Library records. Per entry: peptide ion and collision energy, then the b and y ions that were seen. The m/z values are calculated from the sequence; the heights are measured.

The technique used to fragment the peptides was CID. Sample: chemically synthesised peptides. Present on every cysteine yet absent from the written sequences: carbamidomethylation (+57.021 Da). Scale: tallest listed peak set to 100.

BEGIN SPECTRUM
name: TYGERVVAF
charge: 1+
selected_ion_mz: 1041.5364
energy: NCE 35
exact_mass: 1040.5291
mass;Intensity;Annotation
322.140;2;b3
336.192;1;y3
435.260;2;y4
451.182;6;b4
591.361;82;y5
607.283;77;b5
706.352;20;b6
720.404;7;y6
777.425;45;y7
805.420;38;b7
876.457;100;b8
940.489;18;y8
END SPECTRUM

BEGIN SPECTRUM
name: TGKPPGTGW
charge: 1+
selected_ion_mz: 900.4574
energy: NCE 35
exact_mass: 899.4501
mass;Intensity;Annotation
262.119;1;y2
287.171;1;b3
363.166;1;y3
384.224;1;b4
420.188;1;y4
481.277;1;b5
517.241;6;y5
538.298;1;b6
614.293;100;y6
639.346;5;b7
696.367;4;b8
742.388;4;y7
799.410;1;y8
END SPECTRUM

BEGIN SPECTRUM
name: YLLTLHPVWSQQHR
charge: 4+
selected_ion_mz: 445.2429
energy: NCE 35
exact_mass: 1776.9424
mass;Intensity;Annotation
147.417;1;y3+++
156.593;1;y2++
175.119;1;y1
190.103;1;y4+++
219.114;1;y5+++
220.622;1;y3++
277.155;10;b2
281.140;1;y6+++
312.178;1;y2
314.163;1;y7+++
328.167;1;y5++
346.514;3;y8+++
371.218;1;b6++
390.239;1;b3
392.200;2;y9+++
419.745;1;b7++
421.207;1;y6++
440.236;1;y3
463.578;11;y11+++
470.741;1;y7++
491.286;1;b4
501.272;100;y12+++
519.267;6;y8++
562.319;3;b9++
568.295;1;y4
587.797;2;y9++
604.370;1;b5
605.835;1;b10++
655.327;1;y5
669.864;1;b11++
694.863;3;y11++
733.893;1;b12++
741.429;1;b6
751.405;1;y12++
841.406;1;y6
940.475;1;y7
1037.528;1;y8
1123.630;1;b9
END SPECTRUM

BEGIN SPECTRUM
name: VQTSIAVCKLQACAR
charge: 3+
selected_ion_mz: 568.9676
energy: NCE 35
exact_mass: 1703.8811
mass;Intensity;Annotation
175.119;1;y1
228.134;9;b2
239.116;1;y4++
246.156;1;y2
303.145;1;y5++
329.182;3;b3
359.687;1;y6++
406.187;1;y3
416.214;1;b4
423.734;1;y7++
477.224;3;y4
494.268;1;b9++
503.750;5;y8++
529.298;3;b5
553.284;9;y9++
588.802;18;y10++
600.335;1;b6
605.282;4;y5
614.840;2;b11++
645.344;8;y11++
650.358;1;b12++
688.860;20;y12++
699.404;1;b7
718.366;1;y6
730.373;11;b13++
739.384;100;y13++
765.892;1;b14++
803.414;3;y14++
846.461;1;y7
859.434;1;b8
987.529;1;b9
1006.492;1;y8
1100.613;1;b10
1105.561;1;y9
1176.598;1;y10
END SPECTRUM

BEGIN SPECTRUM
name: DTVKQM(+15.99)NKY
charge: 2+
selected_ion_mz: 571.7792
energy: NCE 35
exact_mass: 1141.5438
mass;Intensity;Annotation
182.081;11;y1
217.082;17;b2
286.131;2;y4++
310.176;25;y2
316.150;9;b3
350.160;1;y5++
360.173;1;b6++
414.208;19;y6++
417.195;11;b7++
424.219;12;y3
444.245;16;b4
463.742;62;y7++
481.242;70;b8++
514.266;100;y8++
571.254;1;y4
END SPECTRUM

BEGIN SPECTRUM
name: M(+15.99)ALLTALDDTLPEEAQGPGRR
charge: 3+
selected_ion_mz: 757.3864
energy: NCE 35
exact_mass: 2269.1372
mass;Intensity;Annotation
219.080;2;b2
331.220;1;y2
332.164;14;b3
371.209;1;y7++
388.242;1;y3
435.731;1;y8++
445.248;6;b4
485.294;1;y4
500.252;1;y9++
546.296;3;b5
548.778;3;y10++
605.320;2;y11++
617.333;4;b6
655.844;6;y12++
670.374;2;y6
713.358;11;y13++
730.417;11;b7
741.411;5;y7
770.871;20;y14++
827.413;26;y15++
845.444;1;b8
862.932;35;y16++
870.454;1;y8
913.456;92;y17++
969.998;100;y18++
1026.540;33;y19++
1062.058;1;y20++
1096.549;1;y10
1174.602;1;b11
1209.633;1;y11
1271.655;1;b12
1310.681;1;y12
1728.836;1;b16
END SPECTRUM

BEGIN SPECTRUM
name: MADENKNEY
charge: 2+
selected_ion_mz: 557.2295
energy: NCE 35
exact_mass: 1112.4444
mass;Intensity;Annotation
182.081;33;y1
203.085;22;b2
277.134;1;y4++
311.124;4;y2
318.112;14;b3
345.150;1;b6++
398.677;1;y6++
402.171;4;b7++
425.167;7;y3
447.154;15;b4
456.191;4;y7++
466.693;100;b8++
491.709;3;y8++
553.262;1;y4
561.197;2;b5
667.305;26;y5
689.292;15;b6
796.347;14;y6
803.335;20;b7
911.374;61;y7
932.378;82;b8
982.411;19;y8
END SPECTRUM

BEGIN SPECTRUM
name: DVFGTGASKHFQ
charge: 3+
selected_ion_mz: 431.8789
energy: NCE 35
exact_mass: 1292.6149
mass;Intensity;Annotation
147.076;1;y1
215.103;33;b2
216.106;3;y3++
280.153;1;y4++
294.145;1;y2
323.669;1;y5++
359.188;1;y6++
362.171;4;b3
387.698;2;y7++
419.193;1;b4
432.217;1;b9++
438.222;1;y8++
500.746;1;b10++
520.240;1;b5
540.267;100;y10++
559.299;1;y4
574.280;3;b11++
577.262;1;b6
589.801;1;y11++
646.331;1;y5
648.299;1;b7
717.368;1;y6
735.331;1;b8
774.389;1;y7
863.426;1;b9
875.437;1;y8
1000.485;1;b10
END SPECTRUM

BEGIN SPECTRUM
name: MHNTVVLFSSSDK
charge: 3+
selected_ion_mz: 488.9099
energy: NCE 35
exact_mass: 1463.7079
mass;Intensity;Annotation
147.113;2;y1
175.090;7;y3++
192.078;1;b3++
242.602;3;b4++
262.122;5;y5++
262.140;5;y2
269.107;7;b2
292.136;12;b5++
335.656;33;y6++
341.671;37;b6++
349.172;9;y3
383.150;20;b3
392.198;59;y7++
398.213;64;b7++
436.204;29;y4
441.732;45;y8++
471.747;85;b8++
484.197;1;b4
515.263;31;b9++
523.236;63;y5
541.790;1;y10++
558.779;9;b10++
583.266;43;b5
602.295;13;b11++
667.341;1;y12++
670.304;100;y6
682.334;57;b6
783.388;39;y7
795.418;23;b7
882.457;15;y8
942.487;1;b8
END SPECTRUM